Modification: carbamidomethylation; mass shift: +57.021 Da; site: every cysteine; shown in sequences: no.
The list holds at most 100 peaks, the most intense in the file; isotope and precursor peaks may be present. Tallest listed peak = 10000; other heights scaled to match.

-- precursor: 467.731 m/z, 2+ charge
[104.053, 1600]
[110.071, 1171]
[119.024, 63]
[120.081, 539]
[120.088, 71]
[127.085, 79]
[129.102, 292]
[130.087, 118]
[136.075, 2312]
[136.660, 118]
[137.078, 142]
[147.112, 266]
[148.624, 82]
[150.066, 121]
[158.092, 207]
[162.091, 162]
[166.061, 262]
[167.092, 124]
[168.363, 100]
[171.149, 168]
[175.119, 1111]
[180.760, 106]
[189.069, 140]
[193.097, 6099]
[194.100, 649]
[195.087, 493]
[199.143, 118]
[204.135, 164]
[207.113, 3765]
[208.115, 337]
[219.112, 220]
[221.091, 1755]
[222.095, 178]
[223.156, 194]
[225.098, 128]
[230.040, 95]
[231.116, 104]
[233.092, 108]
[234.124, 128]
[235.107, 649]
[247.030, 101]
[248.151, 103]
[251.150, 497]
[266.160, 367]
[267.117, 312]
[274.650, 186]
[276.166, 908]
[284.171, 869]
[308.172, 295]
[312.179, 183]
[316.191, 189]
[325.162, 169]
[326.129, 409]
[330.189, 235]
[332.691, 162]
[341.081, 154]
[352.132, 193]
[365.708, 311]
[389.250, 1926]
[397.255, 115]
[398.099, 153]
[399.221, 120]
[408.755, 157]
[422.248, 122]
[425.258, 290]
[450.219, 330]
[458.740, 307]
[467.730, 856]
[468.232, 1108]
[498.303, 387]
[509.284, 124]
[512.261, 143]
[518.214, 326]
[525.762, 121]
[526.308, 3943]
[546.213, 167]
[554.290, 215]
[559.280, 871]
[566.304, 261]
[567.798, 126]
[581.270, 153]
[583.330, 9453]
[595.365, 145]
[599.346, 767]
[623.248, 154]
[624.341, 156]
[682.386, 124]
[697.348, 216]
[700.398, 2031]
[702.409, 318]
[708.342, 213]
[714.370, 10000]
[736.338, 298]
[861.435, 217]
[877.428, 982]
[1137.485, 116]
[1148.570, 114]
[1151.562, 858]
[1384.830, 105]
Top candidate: GYMGHLTR 0.99
Chemical formula: C40H63N13O11S; Explained intensity: 68%; Bond coverage: 7 of 7
Interpreted peaks:
ion	m/z
y6	714.370
y5	583.330
a2	193.097
y4	526.308
immonium Y	136.075
y3	389.250
b2	221.091
immonium M	104.053
immonium H	110.071
y1	175.119
y7	877.428
y2	276.166
precursor²⁺	467.730
a2 isotope	194.100
int(HL)	251.150
int(GH)	195.087
int(MGH)	326.129
a5	518.214
int(GHL)	308.172
y5-NH3	566.304
y6-NH3	697.348
y1-NH3	158.092
int(HL-CO)	223.156
b3	352.132
b2 isotope	222.095
b5	546.213
immonium Y isotope	137.078
int(MG)	189.069
int(GH-CO)	167.092
y4-NH3	509.284

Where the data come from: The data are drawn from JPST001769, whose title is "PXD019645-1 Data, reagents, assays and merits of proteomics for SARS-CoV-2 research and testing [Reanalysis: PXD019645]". Peptides were generated by digestion with trypsin. The measurements were made on Orbitrap Fusion Lumos.